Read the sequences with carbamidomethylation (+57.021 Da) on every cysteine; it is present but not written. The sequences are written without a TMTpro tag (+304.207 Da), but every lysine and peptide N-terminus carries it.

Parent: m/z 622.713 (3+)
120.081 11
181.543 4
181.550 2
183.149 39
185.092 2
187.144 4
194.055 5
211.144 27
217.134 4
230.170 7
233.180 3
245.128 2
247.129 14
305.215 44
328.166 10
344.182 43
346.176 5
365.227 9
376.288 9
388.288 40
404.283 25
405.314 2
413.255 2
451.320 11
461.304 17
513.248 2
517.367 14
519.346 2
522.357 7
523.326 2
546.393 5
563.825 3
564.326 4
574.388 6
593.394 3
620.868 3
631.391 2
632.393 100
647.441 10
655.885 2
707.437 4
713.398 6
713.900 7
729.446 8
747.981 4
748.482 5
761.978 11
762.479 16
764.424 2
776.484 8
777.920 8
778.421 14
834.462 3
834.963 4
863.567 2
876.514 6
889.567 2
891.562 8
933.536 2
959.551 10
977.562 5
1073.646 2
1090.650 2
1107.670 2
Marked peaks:
y2+: 247.129
y3+: 344.182
y4+: 776.484
y5+: 889.567
b1+: 404.283
b2+: 517.367
b3+: 632.393
b4+: 729.446
b5+: 876.514
b6+: 977.562
b7+: 1090.650
b8++: 761.978
b6-H2O+: 959.551
a1+: 376.288
internal PL-CO: 183.149
internal PL: 211.144
internal PF-CO: 217.134
internal PF: 245.128
internal PFT-H2O: 328.166
internal PFT: 346.176
internal IK: 546.393
internal TIK: 647.441
internal PFTIK: 891.562
immonium F: 120.081
intact tag: 305.215
b8++ isotope: 762.479
Sequences that fit: {"VLDPFTIKPLD": "99%"}
Chemical formula: C76[13C]14H146N14[15N]4O23
Monoisotopic mass: 1865.1159 Da
Share of listed intensity explained: 68%
Source protein: Transketolase (Tkt, P40142)
Protein's organism: Mus musculus
Order not shown by the fragments: L10-D11

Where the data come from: The origin of the sample is Mus musculus. Sample conditions: material: cerebellum; tmt mix: wild type and Fmr1 knockout. Digest: trypsin. The mass spectrometer used was Orbitrap Eclipse, with HCD as the fragmentation method.